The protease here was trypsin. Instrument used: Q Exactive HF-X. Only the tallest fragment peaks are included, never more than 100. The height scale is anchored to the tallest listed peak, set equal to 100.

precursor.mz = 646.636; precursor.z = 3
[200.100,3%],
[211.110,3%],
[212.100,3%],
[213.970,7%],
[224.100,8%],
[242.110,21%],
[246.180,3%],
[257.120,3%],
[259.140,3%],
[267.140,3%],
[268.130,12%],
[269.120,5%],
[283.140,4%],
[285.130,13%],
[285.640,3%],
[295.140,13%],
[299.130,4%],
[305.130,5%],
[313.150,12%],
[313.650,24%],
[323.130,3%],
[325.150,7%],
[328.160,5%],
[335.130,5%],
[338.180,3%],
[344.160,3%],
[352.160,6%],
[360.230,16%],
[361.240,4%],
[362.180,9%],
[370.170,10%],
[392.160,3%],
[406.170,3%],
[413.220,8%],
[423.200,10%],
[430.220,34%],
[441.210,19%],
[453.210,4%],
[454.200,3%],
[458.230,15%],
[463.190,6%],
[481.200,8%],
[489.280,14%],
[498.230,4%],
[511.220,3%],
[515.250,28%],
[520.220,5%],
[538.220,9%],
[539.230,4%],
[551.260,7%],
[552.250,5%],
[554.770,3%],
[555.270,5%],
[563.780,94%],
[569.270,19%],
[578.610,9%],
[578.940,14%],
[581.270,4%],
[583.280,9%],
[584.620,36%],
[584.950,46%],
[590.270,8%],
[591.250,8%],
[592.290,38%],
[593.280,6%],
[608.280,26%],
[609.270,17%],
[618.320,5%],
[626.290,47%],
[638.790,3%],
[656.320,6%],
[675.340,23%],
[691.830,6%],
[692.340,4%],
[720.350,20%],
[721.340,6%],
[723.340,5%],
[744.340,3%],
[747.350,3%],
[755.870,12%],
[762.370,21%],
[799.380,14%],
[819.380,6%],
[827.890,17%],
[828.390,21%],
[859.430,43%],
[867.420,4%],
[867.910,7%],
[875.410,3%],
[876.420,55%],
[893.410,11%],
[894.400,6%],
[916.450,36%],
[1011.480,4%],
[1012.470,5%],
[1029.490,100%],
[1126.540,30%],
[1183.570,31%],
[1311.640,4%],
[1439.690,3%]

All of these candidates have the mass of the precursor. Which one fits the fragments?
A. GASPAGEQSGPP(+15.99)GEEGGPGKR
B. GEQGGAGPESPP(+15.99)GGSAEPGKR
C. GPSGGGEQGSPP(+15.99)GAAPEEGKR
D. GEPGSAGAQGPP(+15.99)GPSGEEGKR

Choose D, GEPGSAGAQGPP(+15.99)GPSGEEGKR.

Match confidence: probable, 90%
Annotation: 211.110 -> internal PP(+15.99) | 268.130 -> internal GPP(+15.99) | 283.140 -> internal QGP | 313.150 -> internal PGSA | 323.130 -> b4-H2O | 325.150 -> internal GPP(+15.99)G | 328.160 -> internal AGAQ | 338.180 -> y6(2+) | 360.230 -> y3 | 370.170 -> internal PGSAG | 430.220 -> y8(2+) | 441.210 -> internal PGSAGA | 481.200 -> b6-H2O | 489.280 -> y4 | 515.250 -> y10(2+) | 538.220 -> b7-H2O | 554.770 -> y11-H2O(2+) | 555.270 -> y11-NH3(2+) | 563.780 -> y11(2+) | 583.280 -> y12-H2O(2+) | 584.620 -> y19(3+) | 584.950 -> y19(3+) M+1 | 592.290 -> y12(2+) | 609.270 -> b8-H2O | 618.320 -> y5 | 656.320 -> y13(2+) | 675.340 -> y6 | 691.830 -> y14(2+) | 720.350 -> y15(2+) | 747.350 -> y16-NH3(2+) | 755.870 -> y16(2+) | 762.370 -> y7 | 799.380 -> y17(2+) | 819.380 -> y18-NH3(2+) | 827.890 -> y18(2+) | 828.390 -> y18(2+) M+1 | 859.430 -> y8 | 867.420 -> y19-H2O(2+) | 867.910 -> y19-NH3(2+) | 876.420 -> y19(2+) | 916.450 -> y9 | 1011.480 -> y10-H2O | 1012.470 -> y10-NH3 | 1029.490 -> y10 | 1126.540 -> y11 | 1183.570 -> y12 | 1311.640 -> y13 | 1439.690 -> y15